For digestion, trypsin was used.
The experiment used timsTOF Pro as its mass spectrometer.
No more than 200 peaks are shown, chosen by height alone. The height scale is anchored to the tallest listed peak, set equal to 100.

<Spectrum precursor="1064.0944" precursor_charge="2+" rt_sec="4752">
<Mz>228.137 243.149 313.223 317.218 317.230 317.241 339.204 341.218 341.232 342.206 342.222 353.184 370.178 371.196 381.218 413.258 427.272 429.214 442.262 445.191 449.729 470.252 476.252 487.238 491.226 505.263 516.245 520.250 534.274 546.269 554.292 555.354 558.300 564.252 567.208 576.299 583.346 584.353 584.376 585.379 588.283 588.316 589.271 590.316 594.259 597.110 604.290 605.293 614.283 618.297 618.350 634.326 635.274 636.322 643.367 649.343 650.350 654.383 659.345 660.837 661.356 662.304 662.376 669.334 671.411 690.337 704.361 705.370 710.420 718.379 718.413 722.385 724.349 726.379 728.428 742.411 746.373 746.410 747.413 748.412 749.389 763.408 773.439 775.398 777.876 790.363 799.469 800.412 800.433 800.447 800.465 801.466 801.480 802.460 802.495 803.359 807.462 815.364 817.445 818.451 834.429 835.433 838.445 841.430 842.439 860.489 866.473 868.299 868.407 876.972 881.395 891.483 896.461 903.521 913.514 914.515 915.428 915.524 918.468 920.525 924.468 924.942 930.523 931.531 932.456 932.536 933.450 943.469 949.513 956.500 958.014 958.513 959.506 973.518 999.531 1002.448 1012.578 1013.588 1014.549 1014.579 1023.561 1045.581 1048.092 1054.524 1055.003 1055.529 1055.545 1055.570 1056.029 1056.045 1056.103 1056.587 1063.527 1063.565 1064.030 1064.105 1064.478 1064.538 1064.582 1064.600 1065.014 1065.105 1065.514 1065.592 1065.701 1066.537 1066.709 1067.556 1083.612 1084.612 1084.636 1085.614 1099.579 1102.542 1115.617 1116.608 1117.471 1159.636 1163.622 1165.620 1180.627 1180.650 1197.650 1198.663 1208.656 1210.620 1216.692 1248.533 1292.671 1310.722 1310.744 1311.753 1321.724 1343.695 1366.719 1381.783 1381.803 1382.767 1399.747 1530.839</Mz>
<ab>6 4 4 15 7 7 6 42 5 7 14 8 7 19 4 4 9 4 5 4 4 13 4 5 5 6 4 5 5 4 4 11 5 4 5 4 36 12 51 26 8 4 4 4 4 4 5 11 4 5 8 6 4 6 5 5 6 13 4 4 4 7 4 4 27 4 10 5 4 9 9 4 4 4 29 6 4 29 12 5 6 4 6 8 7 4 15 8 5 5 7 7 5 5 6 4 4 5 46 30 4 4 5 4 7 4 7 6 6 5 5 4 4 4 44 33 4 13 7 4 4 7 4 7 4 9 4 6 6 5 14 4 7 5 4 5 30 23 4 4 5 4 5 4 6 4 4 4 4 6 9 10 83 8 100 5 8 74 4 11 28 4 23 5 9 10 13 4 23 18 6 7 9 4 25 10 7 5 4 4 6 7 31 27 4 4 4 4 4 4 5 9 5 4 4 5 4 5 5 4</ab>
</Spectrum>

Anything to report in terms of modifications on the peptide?
No, none.

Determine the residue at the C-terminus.
Lysine (K).

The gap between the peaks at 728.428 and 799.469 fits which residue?
Peak-to-peak difference 71.041; matches alanine (A), residue mass 71.037.

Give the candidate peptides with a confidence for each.
LVQIEYALNAVNAGSPAVGIK [very strong, 99%]

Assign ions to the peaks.
a3 313.223
y3 317.218
b3 341.218
b3 M+1 342.222
a5 555.354
b5 583.346
b5 M+1 584.353
y6 584.376
y6 M+1 585.379
y7-NH3 654.383
y7 671.411
y8-H2O 710.420
a6 718.413
y8 728.428
b6 746.410
b6 M+1 747.413
b6 M+2 748.412
y9 799.469
b7-NH3 800.412
b7 817.445
b7 M+1 818.451
y10 913.514
y10 M+1 914.515
y10 M+2 915.524
b8 930.523
y19-NH3++ 949.513
y19++ 958.014
y19++ M+1 958.513
y11 1012.578
y11 M+1 1013.588
prec-NH3++ 1055.570
y12 1083.612
y12 M+1 1084.612
y12 M+2 1085.614
b10 1115.617
y13-NH3 1180.627
y13 1197.650
y13 M+1 1198.663
b12-H2O 1310.722
y14 1310.744
y15 1381.783
b13 1399.747

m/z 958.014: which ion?
The annotation at m/z 958.014 is y19++, which stands for the last 19 residues (QIEYALNAVNAGSPAVGIK), charge 2+.